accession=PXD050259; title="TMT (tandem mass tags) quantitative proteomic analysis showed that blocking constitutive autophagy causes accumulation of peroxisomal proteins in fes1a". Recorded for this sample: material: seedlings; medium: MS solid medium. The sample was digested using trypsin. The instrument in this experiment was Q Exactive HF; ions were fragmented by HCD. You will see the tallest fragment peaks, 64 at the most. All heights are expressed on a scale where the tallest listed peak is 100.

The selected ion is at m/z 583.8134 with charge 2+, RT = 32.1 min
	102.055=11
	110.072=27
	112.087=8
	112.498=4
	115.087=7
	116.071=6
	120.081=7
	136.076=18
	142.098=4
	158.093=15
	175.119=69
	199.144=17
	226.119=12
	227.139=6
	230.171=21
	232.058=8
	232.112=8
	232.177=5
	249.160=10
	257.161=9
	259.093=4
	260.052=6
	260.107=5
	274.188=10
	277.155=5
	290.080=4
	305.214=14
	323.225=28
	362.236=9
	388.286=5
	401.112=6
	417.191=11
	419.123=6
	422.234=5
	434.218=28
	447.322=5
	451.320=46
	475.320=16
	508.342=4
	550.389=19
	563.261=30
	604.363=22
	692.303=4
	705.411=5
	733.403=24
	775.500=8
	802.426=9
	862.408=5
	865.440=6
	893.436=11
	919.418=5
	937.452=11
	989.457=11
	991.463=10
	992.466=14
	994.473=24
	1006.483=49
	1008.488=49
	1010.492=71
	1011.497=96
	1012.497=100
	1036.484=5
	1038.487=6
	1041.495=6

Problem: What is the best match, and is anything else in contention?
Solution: (tmtpro)-GIEEC(cam)VR
ID confidence: almost certain

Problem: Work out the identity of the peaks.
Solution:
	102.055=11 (immonium E)
	110.072=27 (?)
	112.087=8 (immonium R-NH3)
	112.498=4 (?)
	115.087=7 (?)
	116.071=6 (?)
	120.081=7 (?)
	136.076=18 (?)
	142.098=4 (?)
	158.093=15 (y1-NH3)
	175.119=69 (y1)
	199.144=17 (?)
	226.119=12 (?)
	227.139=6 (?)
	230.171=21 (?)
	232.058=8 (?)
	232.112=8 (?)
	232.177=5 (?)
	249.160=10 (?)
	257.161=9 (y2-NH3)
	259.093=4 (?)
	260.052=6 (?)
	260.107=5 (?)
	274.188=10 (y2)
	277.155=5 (?)
	290.080=4 (?)
	305.214=14 (tag ion)
	323.225=28 (?)
	362.236=9 (b1)
	388.286=5 (?)
	401.112=6 (internal-EEC(cam)-H2O)
	417.191=11 (y3-NH3)
	419.123=6 (internal-EEC(cam))
	422.234=5 (?)
	434.218=28 (y3)
	447.322=5 (a2)
	451.320=46 (?)
	475.320=16 (b2)
	508.342=4 (?)
	550.389=19 (?)
	563.261=30 (y4)
	604.363=22 (b3)
	692.303=4 (y5)
	705.411=5 (a4)
	733.403=24 (b4)
	775.500=8 (?)
	802.426=9 (?)
	862.408=5 (?)
	865.440=6 (a5)
	893.436=11 (b5)
	919.418=5 (?)
	937.452=11 (?)
	989.457=11 (?)
	991.463=10 (?)
	992.466=14 (?)
	994.473=24 (?)
	1006.483=49 (?)
	1008.488=49 (?)
	1010.492=71 (?)
	1011.497=96 (?)
	1012.497=100 (?)
	1036.484=5 (?)
	1038.487=6 (?)
	1041.495=6 (?)

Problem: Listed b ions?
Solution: b1, b2, b3, b4 and b5.

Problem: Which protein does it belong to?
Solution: Adenosine kinase 1 (ADK1, Q9SF85), residues 314 to 320 (not unique: other genes encoding it, 2).

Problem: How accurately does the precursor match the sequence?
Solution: Theoretical m/z = 583.8116, thus error = +3.1 ppm.